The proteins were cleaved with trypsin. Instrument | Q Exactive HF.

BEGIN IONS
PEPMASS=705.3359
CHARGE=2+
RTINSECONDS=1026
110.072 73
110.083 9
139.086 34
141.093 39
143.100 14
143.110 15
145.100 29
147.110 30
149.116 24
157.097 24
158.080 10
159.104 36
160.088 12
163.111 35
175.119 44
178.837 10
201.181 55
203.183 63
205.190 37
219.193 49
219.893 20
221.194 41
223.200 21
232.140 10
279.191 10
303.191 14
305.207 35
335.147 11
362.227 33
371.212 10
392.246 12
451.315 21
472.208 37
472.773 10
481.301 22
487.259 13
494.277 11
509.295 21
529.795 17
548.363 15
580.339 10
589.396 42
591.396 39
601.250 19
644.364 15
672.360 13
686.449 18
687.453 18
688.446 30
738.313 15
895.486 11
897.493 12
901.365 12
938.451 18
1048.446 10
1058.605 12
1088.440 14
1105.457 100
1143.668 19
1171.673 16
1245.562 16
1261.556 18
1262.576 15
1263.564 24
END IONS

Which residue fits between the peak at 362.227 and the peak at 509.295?
The gap comes to 147.068. The residue that fits is phenylalanine (F), residue mass 147.068.

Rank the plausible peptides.
(itraq8)-GFYHEHC(cam)R
Estimated confidence: 99%

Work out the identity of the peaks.
y1 (175.119) | y2 (335.147) | y3 (472.208) | y4 (601.250) | y5 (738.313) | y6 (901.365) | y7 (1048.446) | b1 (362.227) | b2 (509.295) | b3 (672.360) | b5 (938.451) | a2 (481.301) | a3 (644.364) | imm H (110.072)

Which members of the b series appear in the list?
b1, b2, b3 and b5.

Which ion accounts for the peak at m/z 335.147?
The ion at m/z 335.147 is y2, corresponding to the last 2 residues (CR), charge 1+.

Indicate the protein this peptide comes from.
Metalloendopeptidase (C7M84_020532, A0A3R7QAF3), residues 158 to 165 (shared; other genes: 2).

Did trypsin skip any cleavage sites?
Count: 0.